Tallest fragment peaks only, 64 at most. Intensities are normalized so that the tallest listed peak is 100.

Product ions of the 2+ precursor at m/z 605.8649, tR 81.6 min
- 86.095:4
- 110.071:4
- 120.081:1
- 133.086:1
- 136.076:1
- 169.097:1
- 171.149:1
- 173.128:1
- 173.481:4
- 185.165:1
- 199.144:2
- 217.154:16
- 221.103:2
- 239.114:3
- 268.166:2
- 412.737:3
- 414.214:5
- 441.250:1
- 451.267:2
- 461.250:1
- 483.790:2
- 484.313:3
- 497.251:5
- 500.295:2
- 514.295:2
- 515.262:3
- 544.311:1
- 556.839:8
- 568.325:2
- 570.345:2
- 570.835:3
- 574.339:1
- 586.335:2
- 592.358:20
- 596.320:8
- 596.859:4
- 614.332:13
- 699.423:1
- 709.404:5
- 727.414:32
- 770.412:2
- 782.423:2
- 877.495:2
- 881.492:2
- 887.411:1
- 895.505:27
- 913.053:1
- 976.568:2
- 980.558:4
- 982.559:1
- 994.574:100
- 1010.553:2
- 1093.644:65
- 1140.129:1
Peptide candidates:
- YLHTVIPAVVV [0.99]
PTMs: none | Calculated mass: 1209.7121 Da | Precursor error: +2.6 ppm | Bond coverage: 8 of 10 | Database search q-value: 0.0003 | Protein match: Dystroglycan 1 (DAG1, Q14118) | Organism: Homo sapiens | Observed mass: 1209.715 Da
Fragment annotation:
imm. L/I	86.095
imm. H	110.071
imm. Y	136.076
PA internal	169.097
y2-18	199.144
y2	217.154
HT-18 internal	221.103
HT internal	239.114
PAV internal	268.166
b7^2+	412.737
b3	414.214
LHTV internal	451.267
y5	484.313
b4-18	497.251
b4	515.262
a5	586.335
b5-18	596.320
prec-18^2+	596.859
b5	614.332
a6	699.423
b6-18	709.404
b6	727.414
b8-18	877.495
b8	895.505
b9-18	976.568
b9	994.574
b10	1093.644

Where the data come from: The sample material stems from Homo sapiens. A protease was not used on the sample before the peptides were measured. The instrument in this experiment was Orbitrap Fusion.